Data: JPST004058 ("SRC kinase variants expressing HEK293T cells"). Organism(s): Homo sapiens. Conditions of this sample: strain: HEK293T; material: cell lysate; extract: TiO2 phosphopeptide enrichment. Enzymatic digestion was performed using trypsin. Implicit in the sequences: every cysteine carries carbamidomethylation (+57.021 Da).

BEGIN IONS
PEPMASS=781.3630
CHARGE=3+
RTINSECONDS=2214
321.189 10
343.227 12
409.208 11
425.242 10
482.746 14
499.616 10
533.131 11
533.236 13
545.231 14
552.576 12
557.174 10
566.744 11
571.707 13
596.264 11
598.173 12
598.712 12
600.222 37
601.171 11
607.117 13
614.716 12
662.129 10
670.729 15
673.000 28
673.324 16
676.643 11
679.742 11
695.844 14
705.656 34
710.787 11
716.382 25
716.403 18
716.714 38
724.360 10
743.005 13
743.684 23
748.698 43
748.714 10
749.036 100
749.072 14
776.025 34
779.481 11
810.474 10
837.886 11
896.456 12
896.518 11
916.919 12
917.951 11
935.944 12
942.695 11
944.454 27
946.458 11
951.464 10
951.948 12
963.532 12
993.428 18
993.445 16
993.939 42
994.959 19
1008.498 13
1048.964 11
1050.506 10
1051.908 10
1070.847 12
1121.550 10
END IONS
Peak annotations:
ion	m/z
y16++	993.445
b15++	916.919
b17++	1048.964
y8-NH3	946.458
y16-H3PO4++	944.454
y17-H3PO4++	1008.498
prec-H3PO4+++	748.698
prec-H3PO4+++ M+1	749.036
Likeliest peptide: DLKPENILCES(ph)PEKVS(ph)PVK
How sure: about even
Precursor neutral mass: 2341.067 Da